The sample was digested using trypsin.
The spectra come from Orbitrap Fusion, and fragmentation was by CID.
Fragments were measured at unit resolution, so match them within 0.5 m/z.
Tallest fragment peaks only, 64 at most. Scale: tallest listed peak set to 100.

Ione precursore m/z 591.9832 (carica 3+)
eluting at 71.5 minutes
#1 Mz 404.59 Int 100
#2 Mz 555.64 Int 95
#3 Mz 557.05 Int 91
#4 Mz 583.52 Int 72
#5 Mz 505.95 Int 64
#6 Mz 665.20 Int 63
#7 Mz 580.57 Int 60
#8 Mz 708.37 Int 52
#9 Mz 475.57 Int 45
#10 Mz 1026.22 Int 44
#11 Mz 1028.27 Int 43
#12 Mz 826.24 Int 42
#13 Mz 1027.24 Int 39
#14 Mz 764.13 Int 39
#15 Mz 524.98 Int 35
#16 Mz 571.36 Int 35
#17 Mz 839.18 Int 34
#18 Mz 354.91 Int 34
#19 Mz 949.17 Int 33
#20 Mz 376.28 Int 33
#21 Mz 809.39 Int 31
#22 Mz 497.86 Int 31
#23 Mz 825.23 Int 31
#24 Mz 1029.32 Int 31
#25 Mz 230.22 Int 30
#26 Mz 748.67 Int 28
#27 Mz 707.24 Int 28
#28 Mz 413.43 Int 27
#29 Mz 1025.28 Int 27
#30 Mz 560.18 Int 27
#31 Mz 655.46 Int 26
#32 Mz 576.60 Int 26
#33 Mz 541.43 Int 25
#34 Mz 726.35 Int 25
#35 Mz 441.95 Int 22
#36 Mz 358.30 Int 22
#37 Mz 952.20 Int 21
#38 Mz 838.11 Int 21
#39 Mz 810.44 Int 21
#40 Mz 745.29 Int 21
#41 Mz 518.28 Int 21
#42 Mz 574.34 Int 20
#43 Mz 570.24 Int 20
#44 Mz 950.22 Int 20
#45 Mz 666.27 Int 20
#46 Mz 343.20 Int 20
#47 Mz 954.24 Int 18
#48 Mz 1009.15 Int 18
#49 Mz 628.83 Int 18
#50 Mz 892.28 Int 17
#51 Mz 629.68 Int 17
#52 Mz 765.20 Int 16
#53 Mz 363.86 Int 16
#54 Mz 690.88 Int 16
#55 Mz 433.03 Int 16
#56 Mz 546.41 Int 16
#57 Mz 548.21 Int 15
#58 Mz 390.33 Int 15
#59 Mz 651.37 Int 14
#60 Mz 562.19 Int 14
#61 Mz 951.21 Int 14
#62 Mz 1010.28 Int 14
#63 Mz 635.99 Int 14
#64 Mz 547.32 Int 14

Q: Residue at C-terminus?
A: That is arginine (R).

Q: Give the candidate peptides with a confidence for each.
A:
- [+229.1629]-IPQGTVGQVM[+15.9949]LDDR: firm

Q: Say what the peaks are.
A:
343.20 → b(1)
441.95 → b(7)++
475.57 → y(8)++
505.95 → b(8)++
518.28 → y(4)
524.98 → y(9)++
555.64 → b(9)++
628.83 → b(10)++
665.20 → y(5)
666.27 → y(5) iso1
726.35 → b(5)
764.13 → y(6)
765.20 → y(6) iso1
825.23 → b(6)
892.28 → y(7)
949.17 → y(8)
950.22 → y(8) iso1

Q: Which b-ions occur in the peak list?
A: b1, b5, b6, b7, b8, b9 and b10.

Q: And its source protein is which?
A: Nucleoporin NUP188 (NUP188, Q5SRE5), residues 513 to 526.

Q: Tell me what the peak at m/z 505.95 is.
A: Peak m/z 505.95 -> b(8)++: the first 8 residues (IPQGTVGQ), charge 2+.